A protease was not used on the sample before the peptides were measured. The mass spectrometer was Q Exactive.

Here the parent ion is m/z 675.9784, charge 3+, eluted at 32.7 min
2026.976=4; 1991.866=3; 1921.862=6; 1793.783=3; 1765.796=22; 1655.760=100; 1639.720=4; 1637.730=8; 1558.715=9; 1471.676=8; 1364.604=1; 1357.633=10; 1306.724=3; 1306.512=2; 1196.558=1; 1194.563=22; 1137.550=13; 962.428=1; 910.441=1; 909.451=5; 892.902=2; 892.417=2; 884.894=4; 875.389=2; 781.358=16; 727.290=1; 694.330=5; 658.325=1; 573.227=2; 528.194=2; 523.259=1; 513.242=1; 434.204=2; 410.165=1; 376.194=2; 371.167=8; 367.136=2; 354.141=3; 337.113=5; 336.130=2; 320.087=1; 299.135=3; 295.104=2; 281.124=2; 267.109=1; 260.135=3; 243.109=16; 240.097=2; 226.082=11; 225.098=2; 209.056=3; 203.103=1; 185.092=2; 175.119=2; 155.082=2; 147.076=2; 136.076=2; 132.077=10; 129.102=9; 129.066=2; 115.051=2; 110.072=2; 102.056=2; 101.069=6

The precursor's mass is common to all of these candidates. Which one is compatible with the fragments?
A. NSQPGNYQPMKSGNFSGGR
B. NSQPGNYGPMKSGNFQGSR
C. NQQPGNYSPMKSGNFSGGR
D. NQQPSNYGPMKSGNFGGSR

Result: D, NQQPSNYGPMKSGNFGGSR. Matched b and y fragment ions: 7 for A, 1 for B, 12 for C and 15 for D.

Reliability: secure, 99%
Peak labels:
| m/z | ion |
|---|---|
| 175.119 | y1 |
| 376.194 | y4 |
| 523.259 | y5 |
| 694.330 | y7 |
| 781.358 | y8 |
| 909.451 | y9 |
| 1137.550 | y11 |
| 1194.563 | y12 |
| 1357.633 | y13 |
| 1471.676 | y14 |
| 1558.715 | y15 |
| 1655.760 | y16 |
| 892.417 | y17++ |
| 243.109 | b2 |
| 371.167 | b3 |
| 1637.730 | y16-H2O |
| 1765.796 | y17-H2O |
| 225.098 | b2-H2O |
| 226.082 | b2-NH3 |
| 354.141 | b3-NH3 |
| 115.051 | internal GG |
| 155.082 | internal GP |
| 185.092 | internal PS |
| 281.124 | internal PSN-H2O |
| 299.135 | internal PSN |
| 136.076 | immonium Y |